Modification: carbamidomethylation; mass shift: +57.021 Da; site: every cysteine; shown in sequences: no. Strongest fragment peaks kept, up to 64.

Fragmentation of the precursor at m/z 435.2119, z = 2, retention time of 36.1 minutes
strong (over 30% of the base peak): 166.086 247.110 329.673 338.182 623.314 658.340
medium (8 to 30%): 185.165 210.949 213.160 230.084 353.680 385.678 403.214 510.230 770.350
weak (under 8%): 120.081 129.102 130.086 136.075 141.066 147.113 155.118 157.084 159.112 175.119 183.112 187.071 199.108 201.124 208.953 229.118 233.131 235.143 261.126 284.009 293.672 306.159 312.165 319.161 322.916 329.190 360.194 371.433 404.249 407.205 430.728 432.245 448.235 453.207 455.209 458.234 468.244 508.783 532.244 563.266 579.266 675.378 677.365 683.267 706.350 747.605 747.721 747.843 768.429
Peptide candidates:
1. VM(ox)LGDYR: 0.99
Mods: oxidation on M2; Molecular formula: C37H60N10O12S; Calculated monoisotopic mass: 868.4113 Da; Matched intensity: 54%; Bond coverage: 6 of 6; Protein's organism: Homo sapiens; Stretches of unproven order: none
Assigned peaks: 623.314 y5, 338.182 y2, 247.110 b2, 510.230 y4, 403.214 parent-CH4SO 2+, 770.350 y6, 385.678 y6 2+, 353.680 y6-CH4SO 2+, 183.112 b2-CH4SO, 175.119 y1, 706.350 y6-CH4SO, 136.075 imm Y, 360.194 b3, 532.244 b5, 468.244 b5-CH4SO, 453.207 y3, 261.126 int(M(ox)L), 233.131 int(M(ox)L-CO)

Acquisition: The sample was prepared from Homo sapiens. Fragmentation | HCD.